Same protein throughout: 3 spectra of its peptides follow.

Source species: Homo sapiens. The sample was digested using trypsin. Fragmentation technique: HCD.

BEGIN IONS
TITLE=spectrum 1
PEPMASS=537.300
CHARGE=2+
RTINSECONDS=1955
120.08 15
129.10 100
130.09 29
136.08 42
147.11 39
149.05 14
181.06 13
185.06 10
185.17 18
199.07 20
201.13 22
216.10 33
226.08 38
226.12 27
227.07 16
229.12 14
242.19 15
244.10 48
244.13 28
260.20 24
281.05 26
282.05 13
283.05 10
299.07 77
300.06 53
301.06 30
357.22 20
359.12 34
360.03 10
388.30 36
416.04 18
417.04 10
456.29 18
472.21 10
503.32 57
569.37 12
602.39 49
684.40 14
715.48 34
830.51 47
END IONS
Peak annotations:
129.10: y1-H2O
130.09: y1-NH3
147.11: y1
201.13: int(DL-CO)
216.10: a2
226.08: b2-H2O
227.07: b2-NH3
229.12: int(DL)
242.19: y2-H2O
244.10: b2
244.13: int(DK)
260.20: y2
357.22: int(DKI)
359.12: b3
388.30: y3
456.29: int(LVDK)
472.21: b4
503.32: y4
602.39: y5
715.48: y6
830.51: y7
ID: NEDLVDKIK
Conf.: 99%
Other possibilities: none in contention

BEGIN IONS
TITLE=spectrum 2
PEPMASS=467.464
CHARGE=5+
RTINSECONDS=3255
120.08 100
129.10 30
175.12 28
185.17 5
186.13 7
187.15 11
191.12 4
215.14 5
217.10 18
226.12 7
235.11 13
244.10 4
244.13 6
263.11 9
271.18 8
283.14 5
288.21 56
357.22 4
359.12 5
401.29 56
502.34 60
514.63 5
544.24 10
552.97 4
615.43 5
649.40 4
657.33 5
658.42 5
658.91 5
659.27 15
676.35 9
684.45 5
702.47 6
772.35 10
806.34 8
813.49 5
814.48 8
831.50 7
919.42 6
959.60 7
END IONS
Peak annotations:
120.08: imm. F
175.12: y1
186.13: int(GK)
187.15: int(LT-CO)
215.14: int(LT)
235.11: a2
244.10: int(NE)
244.13: int(DK)
263.11: b2
271.18: y2-NH3
288.21: y2
357.22: int(DKI)
359.12: int(NED)
401.29: y3
502.34: y4
615.43: y5
649.40: y11-H2O(2+)
806.34: b7
813.49: y7-H2O
814.48: y7-NH3
831.50: y7
919.42: b8
959.60: y8
ID: FDGKNEDLVDKIKESLTLLR
Conf.: 99%
Other possibilities: none in contention

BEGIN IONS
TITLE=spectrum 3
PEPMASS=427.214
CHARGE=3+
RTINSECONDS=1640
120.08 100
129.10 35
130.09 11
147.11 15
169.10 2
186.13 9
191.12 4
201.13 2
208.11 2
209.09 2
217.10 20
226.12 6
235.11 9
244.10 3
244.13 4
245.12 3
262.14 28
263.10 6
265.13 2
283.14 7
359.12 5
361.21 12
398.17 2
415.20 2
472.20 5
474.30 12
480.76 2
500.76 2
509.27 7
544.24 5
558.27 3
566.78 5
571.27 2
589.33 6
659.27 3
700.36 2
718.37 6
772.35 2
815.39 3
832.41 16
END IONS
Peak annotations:
120.08: imm. F
129.10: y1-H2O
130.09: y1-NH3
147.11: y1
186.13: int(GK)
235.11: a2
244.10: int(NE)
244.13: y2-H2O
245.12: y2-NH3
262.14: y2
263.10: b2
359.12: int(NED)
361.21: y3
415.20: int(DGKN)
474.30: y4
480.76: y8(2+)
500.76: y9-NH3(2+)
509.27: y9(2+)
558.27: y10-NH3(2+)
566.78: y10(2+)
589.33: y5
700.36: y6-H2O
718.37: y6
815.39: y7-NH3
832.41: y7
ID: FDGKNEDLVDK
Conf.: 99%
Other possibilities: none in contention

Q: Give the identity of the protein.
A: Ubiquitin thioesterase otulin (OTULIN, Q96BN8).

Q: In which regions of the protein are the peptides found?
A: FDGKNEDLVDK (177-187), FDGKNEDLVDKIKESLTLLR (177-196), NEDLVDKIK (181-189).

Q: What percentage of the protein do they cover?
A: They cover 20 of 352 residues (6%).